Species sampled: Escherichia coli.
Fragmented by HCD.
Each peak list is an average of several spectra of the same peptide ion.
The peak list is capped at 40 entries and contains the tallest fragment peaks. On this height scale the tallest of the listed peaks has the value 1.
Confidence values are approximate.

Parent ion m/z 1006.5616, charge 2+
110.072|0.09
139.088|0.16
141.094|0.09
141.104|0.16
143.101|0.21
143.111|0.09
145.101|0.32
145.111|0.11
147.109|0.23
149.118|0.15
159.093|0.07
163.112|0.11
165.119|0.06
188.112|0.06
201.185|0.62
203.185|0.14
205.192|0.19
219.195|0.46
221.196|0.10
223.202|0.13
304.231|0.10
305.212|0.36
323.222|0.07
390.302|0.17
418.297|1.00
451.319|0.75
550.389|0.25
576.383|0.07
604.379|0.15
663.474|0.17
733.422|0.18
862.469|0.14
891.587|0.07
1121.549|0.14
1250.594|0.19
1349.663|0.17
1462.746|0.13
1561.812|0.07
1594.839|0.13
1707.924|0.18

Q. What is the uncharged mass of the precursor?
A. 2011.109 Da [(m/z − 1.00728) × 2].

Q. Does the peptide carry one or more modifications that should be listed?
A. Yes, record an iTRAQ 8-plex tag on the N-terminus and an iTRAQ 8-plex tag on K12.

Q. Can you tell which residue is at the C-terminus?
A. Lysine, symbol K.

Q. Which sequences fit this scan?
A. (itraq8)-IWEEGSDEVLVK(itraq8) (99%)

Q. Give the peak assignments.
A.
| m/z | ion |
|---|---|
| 451.319 | y1 +K(itraq8) |
| 550.389 | y2 +V |
| 663.474 | y3 +L |
| 891.587 | y5 +EV |
| 1594.839 | y11 |
| 418.297 | b1 +(itraq8)-I |
| 604.379 | b2 +W |
| 733.422 | b3 +E |
| 862.469 | b4 +E |
| 1121.549 | b7 +GSD |
| 1250.594 | b8 +E |
| 1349.663 | b9 +V |
| 1462.746 | b10 +L |
| 1561.812 | b11 +V |
| 390.302 | a1 |
| 576.383 | a2 |
| 159.093 | Imm-W |
| 305.212 | intact tag |